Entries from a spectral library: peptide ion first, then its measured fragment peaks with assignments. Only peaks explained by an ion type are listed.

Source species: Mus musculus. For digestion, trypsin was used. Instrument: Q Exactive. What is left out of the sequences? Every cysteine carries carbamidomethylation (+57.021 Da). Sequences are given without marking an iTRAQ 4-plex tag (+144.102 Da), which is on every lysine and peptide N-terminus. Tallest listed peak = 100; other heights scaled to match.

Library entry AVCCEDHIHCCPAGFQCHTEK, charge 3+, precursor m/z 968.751
BEGIN PEAKS
110.071[66] H immonium
145.109[36] cleaved tag
188.151[18] a1+
216.146[13] b1+
291.215[100] y1+
298.096[21] internal HC
315.216[16] b2+
402.247[17] y2-H2O+
420.258[20] y2+
458.131[11] internal HCC
475.244[13] b3+
508.707[23] b7++
521.309[19] y3+
658.365[23] y4+
764.323[19] b5+
818.390[24] y5+
879.342[64] b6+
928.443[13] y6-H2O+
988.412[26] a7+
1016.406[49] b7+
1318.636[16] y10+
END PEAKS
How sure: near certain, 99%

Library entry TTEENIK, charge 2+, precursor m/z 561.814
BEGIN PEAKS
145.108[38] cleaved tag
218.161[22] a1+
246.157[20] b1+
291.215[100] y1+
347.204[6] b2+
404.299[25] y2+
476.247[12] b3+
518.342[20] y3+
552.809[9] p-H2O++
605.291[12] b4+
629.375[6] y4-H2O+
647.386[17] y4+
719.334[21] b5+
776.429[10] y5+
877.475[20] y6+
END PEAKS
How sure: near certain, 99%